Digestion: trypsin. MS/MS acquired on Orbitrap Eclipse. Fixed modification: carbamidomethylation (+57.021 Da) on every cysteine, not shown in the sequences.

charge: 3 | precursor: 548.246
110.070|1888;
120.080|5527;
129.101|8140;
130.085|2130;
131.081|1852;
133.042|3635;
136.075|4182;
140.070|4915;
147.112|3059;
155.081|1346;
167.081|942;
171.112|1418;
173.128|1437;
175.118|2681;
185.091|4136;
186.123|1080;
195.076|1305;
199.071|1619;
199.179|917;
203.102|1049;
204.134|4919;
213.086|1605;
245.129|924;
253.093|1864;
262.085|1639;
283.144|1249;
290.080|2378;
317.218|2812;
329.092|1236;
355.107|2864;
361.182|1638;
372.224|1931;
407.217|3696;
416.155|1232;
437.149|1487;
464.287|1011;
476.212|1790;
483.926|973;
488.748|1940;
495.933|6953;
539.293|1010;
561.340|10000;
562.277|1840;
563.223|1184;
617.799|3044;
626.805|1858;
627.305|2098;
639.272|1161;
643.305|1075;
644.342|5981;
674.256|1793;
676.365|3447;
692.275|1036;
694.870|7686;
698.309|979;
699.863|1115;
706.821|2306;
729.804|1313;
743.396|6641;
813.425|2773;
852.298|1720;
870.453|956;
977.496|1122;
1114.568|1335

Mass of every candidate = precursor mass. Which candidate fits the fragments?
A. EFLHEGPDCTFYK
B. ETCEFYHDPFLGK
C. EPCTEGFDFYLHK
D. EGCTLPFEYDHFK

The answer is B. b and y ions that find a matching peak: 1 for A, 12 for B, 2 for C and 1 for D.

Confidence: almost certain, 99%
Explained peaks: 147.112 (y1); 204.134 (y2); 317.218 (y3); 464.287 (y4); 561.340 (y5); 676.365 (y6); 813.425 (y7); 407.217 (y7^2); 488.748 (y8^2); 562.277 (y9^2); 626.805 (y10^2); 706.821 (y11^2); 129.101 (y1-H2O); 130.085 (y1-NH3); 186.123 (y2-H2O); 617.799 (y10-H2O^2); 698.309 (y11-NH3^2); 213.086 (b2-H2O); 203.102 (a2); 416.155 (internal-YHD); 437.149 (internal-CEF); 563.223 (internal-FYHD); 110.070 (immonium H); 120.080 (immonium F); 133.042 (immonium C(cam)); 136.075 (immonium Y); 627.305 (y10^2 M+1)